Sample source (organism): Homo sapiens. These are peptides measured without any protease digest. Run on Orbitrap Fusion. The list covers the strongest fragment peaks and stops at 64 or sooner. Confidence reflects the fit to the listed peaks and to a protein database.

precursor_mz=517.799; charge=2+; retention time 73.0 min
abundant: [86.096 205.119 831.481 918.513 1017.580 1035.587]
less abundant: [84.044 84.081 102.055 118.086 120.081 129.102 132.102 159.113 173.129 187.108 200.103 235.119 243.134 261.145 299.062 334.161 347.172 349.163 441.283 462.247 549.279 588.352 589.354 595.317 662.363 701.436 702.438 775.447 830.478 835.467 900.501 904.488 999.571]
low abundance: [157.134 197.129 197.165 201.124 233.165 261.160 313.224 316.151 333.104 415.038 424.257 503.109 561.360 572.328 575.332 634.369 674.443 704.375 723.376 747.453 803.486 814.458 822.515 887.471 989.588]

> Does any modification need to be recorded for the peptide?
No, none to report.

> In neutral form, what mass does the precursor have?
Subtract 1.00728 from the m/z and multiply the result by 2: 1033.583 Da.

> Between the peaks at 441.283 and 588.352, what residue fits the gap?
That is a gap of 147.069, so it matches phenylalanine (F) (residue mass 147.068).

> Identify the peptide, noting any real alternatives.
KIAQFLESV - confident

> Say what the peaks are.
y1	118.086
y2	205.119
y3	334.161
b3	313.224
b4	441.283
b5	588.352
b6	701.436
b7	830.478
y2-H2O	187.108
y3-H2O	316.151
b4-NH3	424.257
internal AQF	347.172
imm E-H2O	84.044
imm K-NH3	84.081
imm L/I	86.096
imm E	102.055
imm F	120.081

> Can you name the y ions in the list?
y1, y2 and y3.

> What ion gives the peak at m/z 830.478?
Peak at m/z 830.478, assigned b7: the first 7 residues (KIAQFLE), charge 1+.

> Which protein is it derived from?
Midasin (MDN1, Q9NU22), residues 5462 to 5470.